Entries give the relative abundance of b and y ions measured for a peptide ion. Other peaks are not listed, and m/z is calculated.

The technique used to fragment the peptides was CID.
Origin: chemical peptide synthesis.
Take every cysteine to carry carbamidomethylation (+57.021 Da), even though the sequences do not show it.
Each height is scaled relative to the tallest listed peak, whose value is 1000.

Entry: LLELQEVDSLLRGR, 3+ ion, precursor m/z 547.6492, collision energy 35
#1 mz 707.886 intensity 1000 y12²⁺
#2 mz 643.365 intensity 240 y11²⁺
#3 mz 586.823 intensity 201 y10²⁺
#4 mz 227.175 intensity 137 b2
#5 mz 522.793 intensity 110 y9²⁺
#6 mz 764.428 intensity 94 y13²⁺
#7 mz 408.738 intensity 59 y7²⁺
#8 mz 356.218 intensity 57 b3
#9 mz 469.302 intensity 41 b4
#10 mz 458.272 intensity 40 y8²⁺
#11 mz 351.224 intensity 39 y6²⁺
#12 mz 701.442 intensity 24 y6
#13 mz 501.326 intensity 17 y4
#14 mz 597.361 intensity 14 b5
#15 mz 175.119 intensity 14 y1
#16 mz 388.242 intensity 14 y3
#17 mz 705.404 intensity 14 b12²⁺
#18 mz 726.403 intensity 11 b6
#19 mz 614.410 intensity 7 y5
#20 mz 940.499 intensity 7 b8
#21 mz 816.469 intensity 6 y7
#22 mz 825.472 intensity 5 b7
#23 mz 232.140 intensity 4 y2
#24 mz 251.166 intensity 3 y4²⁺
#25 mz 1027.531 intensity 1 b9
#26 mz 1140.615 intensity 1 b10
#27 mz 915.537 intensity 1 y8
#28 mz 1253.699 intensity 1 b11

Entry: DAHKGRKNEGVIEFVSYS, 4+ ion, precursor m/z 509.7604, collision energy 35
#1 mz 560.965 intensity 1000 b15³⁺
#2 mz 644.331 intensity 880 b17³⁺
#3 mz 435.906 intensity 724 b12³⁺
#4 mz 589.976 intensity 696 b16³⁺
#5 mz 527.943 intensity 369 b14³⁺
#6 mz 653.355 intensity 330 b12²⁺
#7 mz 398.211 intensity 248 b11³⁺
#8 mz 596.813 intensity 202 b11²⁺
#9 mz 717.876 intensity 191 b13²⁺
#10 mz 269.113 intensity 152 y2
#11 mz 792.904 intensity 143 y14²⁺
#12 mz 528.939 intensity 126 y14³⁺
#13 mz 455.214 intensity 118 y4
#14 mz 641.002 intensity 108 y17³⁺
#15 mz 356.145 intensity 96 y3
#16 mz 454.246 intensity 95 b8²⁺
#17 mz 547.279 intensity 87 b10²⁺
#18 mz 452.225 intensity 80 b4
#19 mz 665.348 intensity 78 b6
#20 mz 884.460 intensity 78 b16²⁺
#21 mz 397.225 intensity 77 b7²⁺
#22 mz 187.071 intensity 65 b2
#23 mz 840.944 intensity 58 b15²⁺
#24 mz 518.768 intensity 46 b9²⁺
#25 mz 324.130 intensity 40 b3
#26 mz 731.325 intensity 29 y6
#27 mz 793.443 intensity 24 b7
#28 mz 333.178 intensity 21 b6²⁺
#29 mz 686.343 intensity 18 y12²⁺
#30 mz 365.188 intensity 16 b10³⁺
#31 mz 346.181 intensity 14 b9³⁺
#32 mz 844.409 intensity 14 y7
#33 mz 265.152 intensity 14 b7³⁺
#34 mz 1000.499 intensity 13 y9
#35 mz 255.127 intensity 9 b5²⁺
#36 mz 764.394 intensity 9 y13²⁺
#37 mz 222.454 intensity 8 b6³⁺
#38 mz 509.932 intensity 7 y13³⁺
#39 mz 303.167 intensity 7 b8³⁺
#40 mz 907.486 intensity 3 b8
#41 mz 170.420 intensity 2 b5³⁺
#42 mz 925.481 intensity 2 y16²⁺
#43 mz 162.569 intensity 1 b3²⁺

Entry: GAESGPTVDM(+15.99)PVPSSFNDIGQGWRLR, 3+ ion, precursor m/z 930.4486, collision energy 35
#1 mz 1046.007 intensity 1000 y18²⁺
#2 mz 816.916 intensity 604 y14²⁺
#3 mz 1194.592 intensity 549 y21²⁺
#4 mz 914.976 intensity 429 y16²⁺
#5 mz 988.494 intensity 363 y17²⁺
#6 mz 1223.103 intensity 264 y22²⁺
#7 mz 681.357 intensity 138 y11²⁺
#8 mz 1266.619 intensity 137 y23²⁺
#9 mz 866.450 intensity 94 y15²⁺
#10 mz 1157.514 intensity 78 b12
#11 mz 699.331 intensity 76 b8
#12 mz 1095.542 intensity 72 y19²⁺
#13 mz 1146.066 intensity 61 y20²⁺
#14 mz 814.358 intensity 47 b9
#15 mz 985.569 intensity 41 y8
#16 mz 493.288 intensity 37 y8²⁺
#17 mz 815.464 intensity 30 y6
#18 mz 402.162 intensity 27 b5
#19 mz 768.389 intensity 26 y13²⁺
#20 mz 436.746 intensity 23 y7²⁺
#21 mz 550.802 intensity 23 y9²⁺
#22 mz 961.393 intensity 23 b10
#23 mz 1100.596 intensity 23 y9
#24 mz 1308.113 intensity 23 b25²⁺
#25 mz 1058.446 intensity 21 b11
#26 mz 600.262 intensity 20 b7
#27 mz 607.823 intensity 20 y10²⁺
#28 mz 1251.571 intensity 19 b24²⁺
#29 mz 687.405 intensity 14 y5
#30 mz 630.383 intensity 13 y4
#31 mz 345.140 intensity 13 b4
#32 mz 1254.567 intensity 12 b13
#33 mz 1341.599 intensity 8 b14
#34 mz 444.304 intensity 8 y3
#35 mz 499.215 intensity 8 b6
#36 mz 408.235 intensity 7 y6²⁺
#37 mz 1731.893 intensity 6 y15
#38 mz 1366.658 intensity 6 y25²⁺
#39 mz 1535.771 intensity 6 y13
#40 mz 1575.700 intensity 5 b16
#41 mz 1361.707 intensity 5 y11
#42 mz 1428.631 intensity 5 b15
#43 mz 1448.739 intensity 4 y12
#44 mz 344.206 intensity 4 y5²⁺
#45 mz 1632.824 intensity 3 y14
#46 mz 288.203 intensity 3 y2
#47 mz 1689.742 intensity 2 b17
#48 mz 1804.769 intensity 2 b18
#49 mz 1917.854 intensity 2 b19
#50 mz 315.695 intensity 1 y4²⁺
#51 mz 1974.875 intensity 1 b20

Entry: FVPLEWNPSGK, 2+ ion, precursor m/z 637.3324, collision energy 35
#1 mz 514.264 intensity 1000 y9²⁺
#2 mz 1027.521 intensity 118 y9
#3 mz 688.341 intensity 31 y6
#4 mz 817.384 intensity 29 y7
#5 mz 247.144 intensity 22 b2
#6 mz 586.324 intensity 18 b5
#7 mz 388.219 intensity 15 y4
#8 mz 502.262 intensity 12 y5
#9 mz 772.403 intensity 11 b6
#10 mz 886.446 intensity 10 b7
#11 mz 930.468 intensity 7 y8
#12 mz 457.281 intensity 5 b4
#13 mz 563.798 intensity 3 y10²⁺
#14 mz 344.197 intensity 2 b3
#15 mz 344.674 intensity 2 y6²⁺
#16 mz 1070.531 intensity 2 b9
#17 mz 1127.552 intensity 2 b10
#18 mz 983.499 intensity 1 b8
#19 mz 291.166 intensity 1 y3
#20 mz 204.134 intensity 1 y2
#21 mz 465.738 intensity 1 y8²⁺
#22 mz 1126.589 intensity 1 y10
#23 mz 409.196 intensity 1 y7²⁺

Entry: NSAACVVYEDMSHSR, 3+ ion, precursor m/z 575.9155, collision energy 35
#1 mz 762.832 intensity 1000 y13²⁺
#2 mz 727.314 intensity 790 y12²⁺
#3 mz 504.187 intensity 707 b5
#4 mz 691.795 intensity 204 y11²⁺
#5 mz 611.780 intensity 134 y10²⁺
#6 mz 806.348 intensity 124 y14²⁺
#7 mz 512.711 intensity 90 y8²⁺
#8 mz 562.245 intensity 85 y9²⁺
#9 mz 202.082 intensity 66 b2
#10 mz 732.798 intensity 64 b13²⁺
#11 mz 486.242 intensity 51 y4
#12 mz 262.151 intensity 43 y2
#13 mz 273.119 intensity 43 b3
#14 mz 776.314 intensity 27 b14²⁺
#15 mz 431.180 intensity 21 y7²⁺
#16 mz 603.255 intensity 19 b6
#17 mz 399.210 intensity 19 y3
#18 mz 344.156 intensity 19 b4
#19 mz 366.658 intensity 18 y6²⁺
#20 mz 309.145 intensity 17 y5²⁺
#21 mz 994.430 intensity 14 b9
#22 mz 861.352 intensity 13 y7
#23 mz 702.324 intensity 13 b7
#24 mz 175.119 intensity 13 y1
#25 mz 1024.415 intensity 12 y8
#26 mz 617.282 intensity 12 y5
#27 mz 865.387 intensity 6 b8
#28 mz 200.109 intensity 5 y3²⁺
#29 mz 1109.457 intensity 2 b10
#30 mz 1123.484 intensity 2 y9
#31 mz 1240.497 intensity 2 b11
#32 mz 1327.529 intensity 1 b12

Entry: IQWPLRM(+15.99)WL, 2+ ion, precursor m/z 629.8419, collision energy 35
#1 mz 831.455 intensity 1000 y6
#2 mz 1017.534 intensity 949 y7
#3 mz 509.271 intensity 611 y7²⁺
#4 mz 242.150 intensity 395 b2
#5 mz 564.295 intensity 372 b8²⁺
#6 mz 428.229 intensity 348 b3
#7 mz 621.318 intensity 212 y4
#8 mz 465.217 intensity 177 y3
#9 mz 573.300 intensity 159 y8²⁺
#10 mz 318.181 intensity 104 y2
#11 mz 941.503 intensity 90 b7
#12 mz 794.467 intensity 72 b6
#13 mz 525.282 intensity 45 b4
#14 mz 734.402 intensity 31 y5
#15 mz 471.255 intensity 29 b7²⁺
#16 mz 416.231 intensity 15 y6²⁺
#17 mz 1127.582 intensity 11 b8
#18 mz 638.366 intensity 10 b5
#19 mz 1145.592 intensity 7 y8
#20 mz 311.163 intensity 4 y4²⁺

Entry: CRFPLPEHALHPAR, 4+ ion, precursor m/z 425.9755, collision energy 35
#1 mz 514.275 intensity 1000 y9²⁺
#2 mz 514.288 intensity 1000 y13³⁺
#3 mz 343.186 intensity 652 y9³⁺
#4 mz 343.209 intensity 652 y3
#5 mz 464.207 intensity 334 b3
#6 mz 281.134 intensity 308 b4²⁺
#7 mz 337.676 intensity 268 b5²⁺
#8 mz 674.344 intensity 132 b5
#9 mz 401.228 intensity 129 y7²⁺
#10 mz 480.268 intensity 53 y4
#11 mz 453.564 intensity 51 b11³⁺
#12 mz 561.260 intensity 49 b4
#13 mz 679.843 intensity 37 b11²⁺
#14 mz 386.202 intensity 36 b6²⁺
#15 mz 554.771 intensity 26 b9²⁺
#16 mz 175.119 intensity 24 y1
#17 mz 380.881 intensity 24 y10³⁺
#18 mz 172.108 intensity 21 y3²⁺
#19 mz 370.183 intensity 21 b9³⁺
#20 mz 570.817 intensity 20 y10²⁺
#21 mz 267.821 intensity 18 y7³⁺
#22 mz 611.313 intensity 17 b10²⁺
#23 mz 450.723 intensity 17 b7²⁺
#24 mz 593.352 intensity 15 y5
#25 mz 664.389 intensity 14 y6
#26 mz 317.139 intensity 12 b2
#27 mz 232.607 intensity 12 b3²⁺
#28 mz 519.253 intensity 11 b8²⁺
#29 mz 297.180 intensity 11 y5²⁺
#30 mz 332.698 intensity 11 y6²⁺
#31 mz 240.638 intensity 9 y4²⁺
#32 mz 462.254 intensity 8 y12³⁺
#33 mz 485.915 intensity 7 b12³⁺
#34 mz 246.156 intensity 7 y2
#35 mz 801.448 intensity 6 y7
#36 mz 619.344 intensity 5 y11²⁺
#37 mz 159.073 intensity 4 b2²⁺
#38 mz 346.504 intensity 3 b8³⁺
#39 mz 900.440 intensity 2 b7
#40 mz 1221.620 intensity 2 b10
#41 mz 770.928 intensity 2 y13²⁺
#42 mz 771.397 intensity 2 b6
#43 mz 763.888 intensity 1 b13²⁺
#44 mz 222.134 intensity 1 y6³⁺
#45 mz 198.455 intensity 1 y5³⁺
#46 mz 1037.499 intensity 1 b8
#47 mz 728.369 intensity 1 b12²⁺
#48 mz 160.761 intensity 1 y4³⁺

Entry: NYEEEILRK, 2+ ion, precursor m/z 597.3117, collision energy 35
#1 mz 787.467 intensity 1000 y6
#2 mz 916.510 intensity 702 y7
#3 mz 540.290 intensity 674 y8²⁺
#4 mz 658.425 intensity 537 y5
#5 mz 407.156 intensity 442 b3
#6 mz 529.382 intensity 384 y4
#7 mz 1047.510 intensity 376 b8
#8 mz 278.114 intensity 312 b2
#9 mz 416.298 intensity 293 y3
#10 mz 303.214 intensity 243 y2
#11 mz 536.199 intensity 194 b4
#12 mz 524.259 intensity 170 b8²⁺
#13 mz 458.759 intensity 164 y7²⁺
#14 mz 665.241 intensity 105 b5
#15 mz 778.325 intensity 100 b6
#16 mz 891.409 intensity 76 b7
#17 mz 394.237 intensity 62 y6²⁺
#18 mz 1079.573 intensity 28 y8
#19 mz 265.195 intensity 20 y4²⁺

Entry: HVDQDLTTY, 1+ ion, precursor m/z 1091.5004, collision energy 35
#1 mz 910.427 intensity 1000 b8
#2 mz 708.331 intensity 957 b6
#3 mz 809.379 intensity 706 b7
#4 mz 595.247 intensity 594 b5
#5 mz 480.220 intensity 125 b4
#6 mz 352.162 intensity 63 b3
#7 mz 740.346 intensity 61 y6
#8 mz 855.373 intensity 36 y7
#9 mz 954.441 intensity 22 y8
#10 mz 612.288 intensity 16 y5
#11 mz 497.261 intensity 11 y4
#12 mz 384.177 intensity 4 y3

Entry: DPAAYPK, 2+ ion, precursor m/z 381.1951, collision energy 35
#1 mz 549.303 intensity 1000 y5
#2 mz 323.682 intensity 702 y6²⁺
#3 mz 478.266 intensity 660 y4
#4 mz 407.229 intensity 534 y3
#5 mz 284.124 intensity 422 b3
#6 mz 355.161 intensity 365 b4
#7 mz 213.087 intensity 326 b2
#8 mz 244.166 intensity 186 y2
#9 mz 518.225 intensity 120 b5
#10 mz 275.155 intensity 57 y5²⁺
#11 mz 615.277 intensity 38 b6
#12 mz 147.113 intensity 33 y1
#13 mz 646.356 intensity 13 y6